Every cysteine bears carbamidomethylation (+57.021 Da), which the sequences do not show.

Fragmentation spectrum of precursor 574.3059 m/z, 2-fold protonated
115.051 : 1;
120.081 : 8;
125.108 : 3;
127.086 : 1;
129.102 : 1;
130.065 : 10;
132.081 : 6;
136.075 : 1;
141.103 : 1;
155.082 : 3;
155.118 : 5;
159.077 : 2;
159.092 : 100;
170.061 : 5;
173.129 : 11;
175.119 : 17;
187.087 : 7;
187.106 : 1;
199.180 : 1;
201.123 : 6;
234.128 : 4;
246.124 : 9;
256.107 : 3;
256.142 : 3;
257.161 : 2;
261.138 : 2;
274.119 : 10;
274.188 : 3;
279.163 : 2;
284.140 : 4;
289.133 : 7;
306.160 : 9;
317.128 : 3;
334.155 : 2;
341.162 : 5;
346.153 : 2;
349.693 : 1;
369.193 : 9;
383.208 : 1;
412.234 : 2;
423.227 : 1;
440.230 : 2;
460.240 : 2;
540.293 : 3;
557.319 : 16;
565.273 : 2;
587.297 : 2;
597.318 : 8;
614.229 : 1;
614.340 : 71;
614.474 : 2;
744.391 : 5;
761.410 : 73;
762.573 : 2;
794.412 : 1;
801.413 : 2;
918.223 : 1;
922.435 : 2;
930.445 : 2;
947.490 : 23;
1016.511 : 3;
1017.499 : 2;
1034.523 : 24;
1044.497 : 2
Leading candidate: LSWFGPWVR, probability 99%
PTMs: none; Mass error: -0.2 ppm; Share of listed intensity explained: 82%; Protein match: Vasorin (VASN, Q6EMK4); Protein's organism: Homo sapiens; Cleavage: one end was not made by the enzyme
Peak annotations: 120.081: immonium F; 127.086: int(GP-CO); 155.082: int(GP); 159.092: immonium W; 173.129: a2; 175.119: y1; 201.123: b2; 246.124: int(SW-CO); 256.107: int(SW-H2O); 256.142: int(PW-CO); 257.161: y2-NH3; 274.119: int(SW); 274.188: y2; 279.163: y4^2; 284.140: int(PW); 306.160: int(WF-CO); 334.155: int(WF); 341.162: int(GPW); 369.193: b3-H2O; 383.208: int(PWV); 440.230: int(GPWV); 540.293: y4-NH3; 557.319: y4; 597.318: y5-NH3; 614.340: y5; 761.410: y6; 947.490: y7; 1016.511: y8-H2O; 1017.499: y8-NH3; 1034.523: y8

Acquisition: The sample was sourced from Homo sapiens. Experimental condition: material: urine; method: Orbitrap Exploris 480, FAIMS 3 compensation voltages, 180 min gradient. Enzymatic digestion was performed using trypsin. Fragmentation was done with HCD.